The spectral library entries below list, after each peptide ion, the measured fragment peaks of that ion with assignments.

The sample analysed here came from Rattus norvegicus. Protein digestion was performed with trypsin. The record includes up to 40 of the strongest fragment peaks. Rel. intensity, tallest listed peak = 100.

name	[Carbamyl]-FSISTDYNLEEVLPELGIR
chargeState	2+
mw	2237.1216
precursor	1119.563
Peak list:
- 116.071 (5)
- 120.081 (16) = immonium F
- 136.076 (12) = immonium Y
- 138.055 (6)
- 163.086 (11) = a1
- 173.128 (9) = SI-CO internal
- 175.119 (23) = y1
- 191.081 (20) = b1
- 201.123 (11) = SI internal
- 217.097 (9)
- 227.102 (11) = PE internal
- 260.103 (18) = b2-H2O
- 278.114 (25) = b2
- 286.102 (6) = STD-H2O internal
- 288.155 (5) = SIS internal
- 304.113 (7) = STD internal
- 340.186 (5) = LPE internal
- 345.192 (9)
- 345.224 (14) = y3
- 373.187 (22) = b3-H2O
- 391.197 (12) = b3
- 397.207 (6) = PELG internal
- 458.309 (25) = y4
- 478.229 (7) = b4
- 486.218 (9) = NLEE internal
- 504.229 (5)
- 561.265 (5) = b5-H2O
- 658.281 (5)
- 667.375 (7) = y6-NH3
- 684.402 (100) = y6
- 694.304 (5) = b6
- 797.486 (33) = y7
- 896.555 (15) = y8
- 1025.595 (16) = y9
- 1154.640 (18) = y10
- 1267.724 (12) = y11
- 1381.770 (10) = y12
- 1544.817 (8) = y13
- 1659.841 (6)
- 1848.921 (5)
//
Reliability: 85%

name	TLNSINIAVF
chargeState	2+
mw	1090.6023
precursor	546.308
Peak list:
- 101.071 (5)
- 103.054 (5)
- 120.081 (100) = immonium F
- 129.102 (3)
- 143.118 (12) = AV-CO internal
- 166.086 (60) = y1
- 171.112 (5) = AV internal
- 184.071 (4) = NS-H2O internal
- 185.164 (5)
- 187.144 (37) = a2
- 200.139 (8) = LN-CO internal
- 201.123 (3) = SI internal
- 202.082 (8) = NS internal
- 215.138 (15) = b2
- 228.134 (18) = LN internal
- 251.154 (4)
- 265.153 (16) = y2
- 297.155 (9) = LNS-H2O internal
- 299.170 (7) = NIA internal
- 300.087 (3)
- 311.171 (3) = b3-H2O
- 315.165 (12) = LNS internal
- 329.181 (7) = b3
- 398.202 (11) = b4-H2O
- 410.238 (3)
- 416.213 (6) = b4
- 429.207 (7) = NSIN internal
- 484.274 (3)
- 493.275 (4)
- 501.302 (3) = a5
- 511.286 (7) = b5-H2O
- 525.264 (3)
- 529.296 (4) = b5
- 542.291 (5)
- 608.300 (4)
- 625.328 (7) = b6-H2O
- 626.312 (6) = b6-NH3
- 643.338 (11) = b6
- 739.396 (3) = b7-NH3
- 756.422 (6) = b7
//
Reliability: 99%

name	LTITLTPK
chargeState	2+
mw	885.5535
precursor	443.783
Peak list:
- 101.071 (7)
- 102.055 (9)
- 110.071 (26)
- 114.066 (10)
- 116.071 (19)
- 120.081 (51)
- 129.102 (38) = y1-H2O
- 130.086 (16) = y1-NH3
- 133.043 (11)
- 136.075 (18)
- 142.122 (27)
- 143.117 (7)
- 147.112 (34) = y1
- 152.107 (15)
- 157.133 (9)
- 167.055 (7)
- 169.133 (9)
- 175.118 (26)
- 187.107 (7)
- 187.144 (67) = a2
- 192.101 (7)
- 197.128 (20) = b2-H2O
- 215.138 (52) = b2
- 226.154 (13) = y2-H2O
- 233.164 (8)
- 244.165 (100) = y2
- 267.053 (25)
- 267.085 (8)
- 298.175 (11) = TIT-H2O internal
- 301.186 (7)
- 304.160 (18)
- 310.211 (8) = b3-H2O
- 316.186 (12) = TIT internal
- 345.211 (16) = y3
- 359.027 (20)
- 371.178 (7)
- 389.189 (12)
- 425.210 (7)
- 559.344 (18) = y5
- 672.426 (13) = y6
//
Reliability: 99%